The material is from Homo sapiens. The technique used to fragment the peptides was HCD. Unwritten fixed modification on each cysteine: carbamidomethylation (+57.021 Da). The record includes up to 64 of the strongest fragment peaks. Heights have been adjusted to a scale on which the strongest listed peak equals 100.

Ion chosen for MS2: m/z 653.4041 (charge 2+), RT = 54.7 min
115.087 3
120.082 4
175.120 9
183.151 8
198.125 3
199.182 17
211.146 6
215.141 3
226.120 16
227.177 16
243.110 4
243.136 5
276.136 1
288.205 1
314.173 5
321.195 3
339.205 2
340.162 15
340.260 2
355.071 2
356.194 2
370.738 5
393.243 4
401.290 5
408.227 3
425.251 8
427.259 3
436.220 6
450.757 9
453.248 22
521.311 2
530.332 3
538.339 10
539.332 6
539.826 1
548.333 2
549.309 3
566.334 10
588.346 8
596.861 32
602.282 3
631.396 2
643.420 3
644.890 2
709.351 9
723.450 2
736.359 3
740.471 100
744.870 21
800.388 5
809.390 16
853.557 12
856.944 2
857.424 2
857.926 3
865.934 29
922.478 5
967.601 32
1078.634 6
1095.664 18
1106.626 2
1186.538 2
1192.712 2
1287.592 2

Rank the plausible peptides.
LPQNIPLEIIR
Probability: 0.99

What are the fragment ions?
175.120 y1 | 183.151 a2 | 198.125 PQ-CO internal | 199.182 II-CO internal | 211.146 b2 | 215.141 LE-CO internal | 226.120 PQ internal | 227.177 II internal | 243.110 QN internal | 243.136 LE internal | 288.205 y2 | 321.195 b3-H2O | 339.205 b3 | 340.162 PQN internal | 356.194 QNI internal | 370.738 y6^2 | 401.290 y3 | 425.251 a4 | 436.220 b4-NH3 | 453.248 b4 | 530.332 y4 | 538.339 a5 | 539.332 y9-H2O^2 | 548.333 y9^2 | 549.309 b5-NH3 | 566.334 b5 | 588.346 y10-NH3^2 | 596.861 y10^2 | 643.420 y5 | 644.890 prec-NH3^2 | 723.450 y6-NH3 | 740.471 y6 | 853.557 y7 | 967.601 y8 | 1078.634 y9-NH3 | 1095.664 y9 | 1192.712 y10

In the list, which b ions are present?
b2, b3, b4 and b5.

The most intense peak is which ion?
Ion y6 is the peak at m/z 740.471: the last 6 residues (PLEIIR), charge 1+.

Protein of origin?
Thyrotropin-releasing hormone-degrading ectoenzyme (TRHDE, Q9UKU6), residues 778 to 788.

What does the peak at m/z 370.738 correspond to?
The ion y6^2 gives the peak at m/z 370.738; it corresponds to the last 6 residues (PLEIIR), charge 2+.